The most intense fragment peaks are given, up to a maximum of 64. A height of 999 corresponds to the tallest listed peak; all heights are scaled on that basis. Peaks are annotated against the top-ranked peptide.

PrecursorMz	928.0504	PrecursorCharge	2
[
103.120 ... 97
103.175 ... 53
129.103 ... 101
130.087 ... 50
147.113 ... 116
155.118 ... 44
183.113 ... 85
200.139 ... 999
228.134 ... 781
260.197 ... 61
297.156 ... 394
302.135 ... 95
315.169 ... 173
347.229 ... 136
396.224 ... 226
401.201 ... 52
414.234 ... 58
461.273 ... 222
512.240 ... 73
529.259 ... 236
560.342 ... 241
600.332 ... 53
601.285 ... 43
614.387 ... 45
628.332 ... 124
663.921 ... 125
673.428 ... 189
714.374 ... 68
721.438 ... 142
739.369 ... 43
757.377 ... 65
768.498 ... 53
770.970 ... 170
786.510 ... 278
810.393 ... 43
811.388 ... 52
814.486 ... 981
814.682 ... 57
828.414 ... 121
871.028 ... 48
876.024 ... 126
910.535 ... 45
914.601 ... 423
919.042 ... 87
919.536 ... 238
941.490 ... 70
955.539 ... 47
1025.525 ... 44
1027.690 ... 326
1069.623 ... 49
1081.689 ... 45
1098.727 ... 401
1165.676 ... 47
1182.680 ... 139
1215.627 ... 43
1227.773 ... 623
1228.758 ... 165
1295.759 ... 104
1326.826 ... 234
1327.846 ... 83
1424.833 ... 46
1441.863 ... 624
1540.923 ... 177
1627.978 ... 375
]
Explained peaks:
| m/z | ion |
|---|---|
| 147.113 | y(1)+ +K |
| 260.197 | y(2)+ +L |
| 347.229 | y(3)+ +S |
| 461.273 | y(4)+ +N |
| 560.342 | y(5)+ +V |
| 673.428 | y(6)+ +I |
| 786.510 | y(7)+ +L |
| 914.601 | y(8)+ +K |
| 1027.690 | y(9)+ +I |
| 1098.727 | y(10)+ +A |
| 1227.773 | y(11)+ +E |
| 614.387 | y(11)++ |
| 1326.826 | y(12)+ +V |
| 663.921 | y(12)++ |
| 1441.863 | y(13)+ +D |
| 721.438 | y(13)++ |
| 1540.923 | y(14)+ +V |
| 770.970 | y(14)++ |
| 1627.978 | y(15)+ +S |
| 814.486 | y(15)++ |
| 871.028 | y(16)++ +I |
| 228.134 | b(2)+ +NI |
| 315.169 | b(3)+ +S |
| 414.234 | b(4)+ +V |
| 529.259 | b(5)+ +D |
| 628.332 | b(6)+ +V |
| 757.377 | b(7)+ +E |
| 828.414 | b(8)+ +A |
| 941.490 | b(9)+ +I |
| 1182.680 | b(11)+ +KL |
| 1295.759 | b(12)+ +I |
| 129.103 | y(1)-H2O+ |
| 130.087 | y(1)-NH3+ |
| 768.498 | y(7)-H2O+ |
| 1081.689 | y(10)-NH3+ |
| 1424.833 | y(13)-NH3+ |
| 297.156 | b(3)-H2O+ |
| 396.224 | b(4)-H2O+ |
| 512.240 | b(5)-NH3+ |
| 739.369 | b(7)-H2O+ |
| 810.393 | b(8)-H2O+ |
| 811.388 | b(8)-NH3+ |
| 200.139 | a(2)+ |
| 600.332 | a(6)+ |
| 919.042 | prec-H2O++ |
| 919.536 | prec-NH3++ |
| 302.135 | internal-SVD |
| 401.201 | internal-SVDV |
Best match: NISVDVEAIKLIVNSLK (0.99)
PTMs: none
Chemical formula: C83H147N21O26
Theoretical neutral mass: 1854.0826 Da
Precursor error: +2.0 ppm
Protein's organism: Cellulophaga lytica
Order taken from the database: none

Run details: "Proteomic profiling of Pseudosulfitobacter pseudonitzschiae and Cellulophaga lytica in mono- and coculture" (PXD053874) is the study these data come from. The study's record names Cellulophaga lytica and Pseudosulfitobacter pseudonitzschiae. Sample details: material: cells from agar colonies; medium: RMAR agar (1.2% agar). Protease: trypsin. Acquired on Orbitrap Exploris 480 with HCD.